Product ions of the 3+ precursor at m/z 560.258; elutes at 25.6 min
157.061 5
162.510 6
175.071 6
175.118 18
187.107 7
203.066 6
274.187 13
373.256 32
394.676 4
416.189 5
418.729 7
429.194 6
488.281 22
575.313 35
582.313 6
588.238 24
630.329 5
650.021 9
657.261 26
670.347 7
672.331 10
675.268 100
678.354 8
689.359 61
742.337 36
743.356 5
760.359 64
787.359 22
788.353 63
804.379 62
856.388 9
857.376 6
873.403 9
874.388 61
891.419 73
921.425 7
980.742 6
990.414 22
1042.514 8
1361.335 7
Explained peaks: y1 at 175.118, y2 at 274.187, y3 at 373.256, y4 at 488.281, y5 at 575.313, y6 at 689.359, y7 at 804.379, y8 at 891.419, b2 at 203.066, b4 at 416.189, b6 at 588.238, b7 at 675.268, b8 at 788.353, b8(2+) at 394.676, b10 at 990.414, y6-17 at 672.331, y7-17 at 787.359, y8-18 at 873.403, y8-17 at 874.388, b7-18 at 657.261, b9-18 at 857.376, b9-18(2+) at 429.194, a2 at 175.071, a8 at 760.359
Ranked matches: {"DSGRGDSLSDNSDVVR": "99%"}
Modifications: none
Elemental formula: C64H107N23O30
Monoisotopic mass: 1677.7554 Da
Share of listed intensity explained: 85%
Bond coverage: 12 of 15
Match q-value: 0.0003
Protein match: Programmed cell death protein 4 (LOC113065079, A0A6P6M608)
Residues whose order the peaks leave open: D1-S2, G3-R4, G5-D6

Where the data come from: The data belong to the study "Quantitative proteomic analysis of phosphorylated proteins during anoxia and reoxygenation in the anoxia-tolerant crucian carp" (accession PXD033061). The origin of the sample is Carassius carassius. Sample details: material: brain; extract: phosphopeptides (TiO2 enrichment). Digestion was done with trypsin. Measurements were performed with Q Exactive as the instrument.